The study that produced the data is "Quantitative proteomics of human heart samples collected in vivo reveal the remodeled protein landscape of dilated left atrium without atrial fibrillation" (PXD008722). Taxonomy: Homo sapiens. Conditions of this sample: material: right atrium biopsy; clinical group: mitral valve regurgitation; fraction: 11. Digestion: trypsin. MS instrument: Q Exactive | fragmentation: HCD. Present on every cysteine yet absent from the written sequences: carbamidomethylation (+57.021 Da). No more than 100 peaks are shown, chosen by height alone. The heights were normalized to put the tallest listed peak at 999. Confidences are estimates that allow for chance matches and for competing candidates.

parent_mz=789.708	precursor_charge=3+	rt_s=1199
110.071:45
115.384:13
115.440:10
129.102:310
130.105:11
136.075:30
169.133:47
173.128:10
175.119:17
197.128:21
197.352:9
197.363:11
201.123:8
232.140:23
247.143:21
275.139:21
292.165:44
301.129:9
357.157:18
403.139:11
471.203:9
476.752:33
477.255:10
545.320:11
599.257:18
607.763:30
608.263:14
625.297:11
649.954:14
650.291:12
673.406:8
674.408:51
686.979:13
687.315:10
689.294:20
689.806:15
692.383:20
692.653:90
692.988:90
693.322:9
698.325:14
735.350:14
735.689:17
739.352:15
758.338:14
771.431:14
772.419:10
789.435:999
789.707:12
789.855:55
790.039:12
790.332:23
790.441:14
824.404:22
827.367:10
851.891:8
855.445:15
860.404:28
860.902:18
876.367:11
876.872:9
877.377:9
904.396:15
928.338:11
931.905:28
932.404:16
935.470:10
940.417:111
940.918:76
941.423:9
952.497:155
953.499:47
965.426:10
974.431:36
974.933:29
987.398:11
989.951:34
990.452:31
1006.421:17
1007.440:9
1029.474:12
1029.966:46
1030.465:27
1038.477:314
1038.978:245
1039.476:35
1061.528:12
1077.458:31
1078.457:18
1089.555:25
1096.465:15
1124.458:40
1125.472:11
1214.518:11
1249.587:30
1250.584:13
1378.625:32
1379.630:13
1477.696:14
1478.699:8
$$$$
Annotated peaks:
* 545.320 = y4
* 692.383 = y5
* 855.445 = y6
* 952.497 = y7
* 476.752 = y7^2
* 1089.555 = y8
* 1249.587 = y9
* 625.297 = y9^2
* 1378.625 = y10
* 1477.696 = y11
* 739.352 = y11^2
* 860.404 = y13^2
* 940.417 = y14^2
* 989.951 = y15^2
* 1038.477 = y16^2
* 692.653 = y16^3
* 735.350 = y17^3
* 292.165 = b2
* 129.102 = y1-H2O
* 935.470 = y7-NH3
* 851.891 = y13-NH3^2
* 931.905 = y14-NH3^2
* 1029.474 = y16-H2O^2
* 1029.966 = y16-NH3^2
* 275.139 = b2-NH3
* 789.707 = p^3
* 169.133 = int. PV-CO
* 197.128 = int. PV
* 357.157 = int. PVC
* 403.139 = int. CNQ
* 471.203 = int. PVCN
* 599.257 = int. PVCNQ
* 650.291 = int. PYFNQ
* 698.325 = int. PVCNQV
* 110.071 = immonium H
* 136.075 = immonium Y
* 130.105 = y1-H2O isotope
* 477.255 = y7^2 isotope
* 692.988 = y16^3 isotope
* 693.322 = y16^3 2nd isotope
* 735.689 = y17^3 isotope
* 790.039 = p^3 isotope
* 860.902 = y13^2 isotope
* 932.404 = y14-NH3^2 isotope
* 940.918 = y14^2 isotope
* 941.423 = y14^2 2nd isotope
* 953.499 = y7 isotope
* 990.452 = y15^2 isotope
* 1030.465 = y16-NH3^2 isotope
* 1038.978 = y16^2 isotope
* 1039.476 = y16^2 2nd isotope
* 1250.584 = y9 isotope
* 1379.630 = y10 isotope
* 1478.699 = y11 isotope
Candidate: YKPVCNQVECHPYFNQRK
Certainty: high, 99%
Formula: C104H155N31O29S2; Theoretical neutral mass: 2366.1048 Da; Share of listed intensity explained: 57%; Bonds covered: 13 of 17; Precursor neutral mass: 2366.102 Da; Order not shown by the fragments: N6-Q7, N15-K18